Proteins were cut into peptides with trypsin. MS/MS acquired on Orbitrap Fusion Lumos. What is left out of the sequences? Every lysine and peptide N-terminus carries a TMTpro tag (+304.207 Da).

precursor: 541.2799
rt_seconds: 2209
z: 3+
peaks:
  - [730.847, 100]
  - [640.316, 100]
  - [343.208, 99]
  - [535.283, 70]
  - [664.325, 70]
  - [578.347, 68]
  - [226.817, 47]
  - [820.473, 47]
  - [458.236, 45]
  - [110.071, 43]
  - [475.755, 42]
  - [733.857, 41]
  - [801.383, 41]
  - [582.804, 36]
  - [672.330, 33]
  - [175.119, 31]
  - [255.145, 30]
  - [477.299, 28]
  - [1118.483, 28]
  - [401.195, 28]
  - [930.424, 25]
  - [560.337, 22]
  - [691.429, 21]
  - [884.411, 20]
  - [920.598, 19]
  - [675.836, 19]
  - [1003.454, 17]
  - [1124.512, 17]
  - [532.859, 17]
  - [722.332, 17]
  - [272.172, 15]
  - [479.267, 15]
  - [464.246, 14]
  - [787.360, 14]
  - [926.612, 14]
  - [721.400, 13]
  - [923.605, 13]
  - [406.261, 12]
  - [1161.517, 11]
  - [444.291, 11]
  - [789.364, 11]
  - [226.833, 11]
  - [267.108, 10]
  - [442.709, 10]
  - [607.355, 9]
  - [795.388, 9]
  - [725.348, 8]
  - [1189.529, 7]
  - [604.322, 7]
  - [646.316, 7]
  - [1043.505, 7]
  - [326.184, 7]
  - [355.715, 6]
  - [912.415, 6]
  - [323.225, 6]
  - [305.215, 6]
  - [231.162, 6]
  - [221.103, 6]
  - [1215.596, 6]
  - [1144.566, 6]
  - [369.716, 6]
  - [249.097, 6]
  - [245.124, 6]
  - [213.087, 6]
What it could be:
1. RYNPDVDDAPR - high, 99%
Modifications: only the fixed ones
Calculated monoisotopic mass: 1620.8181 Da
Precursor mass error: -0.1 ppm
Bond coverage: 8 of 10
Neutral mass: 1620.818 Da
Termini: one end was not made by the enzyme
Order not fixed by the main ion series: Y2-N3, V6-D7
Fragment matches:
mz,ion
175.119,y1
272.172,y2
343.208,y3
458.236,y4
672.330,y6
787.360,y7
884.411,y8
442.709,y8++
1161.517,y10
231.162,b1++
369.716,b3++
475.755,b5++
582.804,b7++
640.316,b8++
675.836,b9++
255.145,y2-NH3
326.184,y3-NH3
607.355,b2-NH3
721.400,b3-NH3
535.283,precursor-H2O+++
213.087,internal PD
305.215,tag ion